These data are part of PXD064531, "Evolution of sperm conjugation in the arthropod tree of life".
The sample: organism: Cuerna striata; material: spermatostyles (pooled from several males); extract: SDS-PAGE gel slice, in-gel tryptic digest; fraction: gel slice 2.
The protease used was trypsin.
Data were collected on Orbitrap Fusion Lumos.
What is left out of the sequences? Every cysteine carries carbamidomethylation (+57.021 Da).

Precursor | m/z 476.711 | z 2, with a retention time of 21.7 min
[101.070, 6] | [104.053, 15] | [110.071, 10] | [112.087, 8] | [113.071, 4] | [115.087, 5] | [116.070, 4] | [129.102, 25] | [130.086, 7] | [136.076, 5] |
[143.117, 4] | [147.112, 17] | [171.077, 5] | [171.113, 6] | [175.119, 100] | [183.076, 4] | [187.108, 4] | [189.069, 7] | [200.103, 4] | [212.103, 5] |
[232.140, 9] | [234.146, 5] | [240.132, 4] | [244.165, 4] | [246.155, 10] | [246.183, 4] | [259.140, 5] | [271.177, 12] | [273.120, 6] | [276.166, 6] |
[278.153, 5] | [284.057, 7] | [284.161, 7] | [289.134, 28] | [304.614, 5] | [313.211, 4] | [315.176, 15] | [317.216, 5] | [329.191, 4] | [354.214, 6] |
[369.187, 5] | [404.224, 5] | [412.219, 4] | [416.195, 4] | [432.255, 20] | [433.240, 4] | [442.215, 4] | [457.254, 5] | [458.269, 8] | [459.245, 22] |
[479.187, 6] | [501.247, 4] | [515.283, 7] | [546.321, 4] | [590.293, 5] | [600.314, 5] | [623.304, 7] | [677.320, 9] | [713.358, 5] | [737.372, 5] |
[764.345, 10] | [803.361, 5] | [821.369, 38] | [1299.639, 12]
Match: MGSSDAAGTR
Confidence in the match: 0.99
Competing matches: -
Modified residues: none | Theoretical neutral mass: 951.4080 Da | Share of listed intensity explained: 39% | Cleavages seen: 7 of 9 | Observed mass: 951.407 Da | Order not shown by the fragments: D5-A6, A7-G8
Ions assigned:
imm M 104.053
imm R-NH3 112.087
y1 175.119
b2 189.069
AAG internal 200.103
y2-NH3 259.140
y2 276.166
y3-H2O 315.176
y4 404.224
y5-H2O 457.254
y6 590.293
y7 677.320
y8 764.345
y9-H2O 803.361
y9 821.369